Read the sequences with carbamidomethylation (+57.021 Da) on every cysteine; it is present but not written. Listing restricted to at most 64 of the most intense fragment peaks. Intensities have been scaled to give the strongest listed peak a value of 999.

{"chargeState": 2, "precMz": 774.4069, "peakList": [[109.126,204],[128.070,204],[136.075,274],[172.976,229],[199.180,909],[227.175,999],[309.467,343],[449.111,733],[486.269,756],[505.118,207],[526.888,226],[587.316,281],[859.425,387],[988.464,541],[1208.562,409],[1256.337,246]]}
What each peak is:
y4: 486.269
y5: 587.316
y8: 859.425
y9: 988.464
y11: 1208.562
b2: 227.175
a2: 199.180
imm(Y): 136.075
Potential peptides: {"ILIGYEGSQTPNQK": "strong, 90%"}
PTMs: none; Chemical formula: C68H110N18O23; Calculated mass: 1546.7991 Da; Precursor error: +0.1 ppm; Share of listed intensity explained: 66%; Cleavages seen: 6 of 13; Neutral mass: 1546.799 Da; Residues whose order the peaks leave open: G4-Y5, G7-Q9, P11-K14

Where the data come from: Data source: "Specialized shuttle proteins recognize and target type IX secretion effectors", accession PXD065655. In terms of species, the sample is from Flavobacterium johnsoniae. The sample: strain: CJ1827 (streptomycin-resistant derivative of ATCC 17061); material: cell lysate; medium: Casitone Yeast Extract (CYE); extract: anti-GFP co-immunoprecipitation after DSSO cross-linking. The enzyme used for digestion was trypsin. The instrument used was Q Exactive Plus. The software merged each recognised isotope cluster into one peak at charge 1.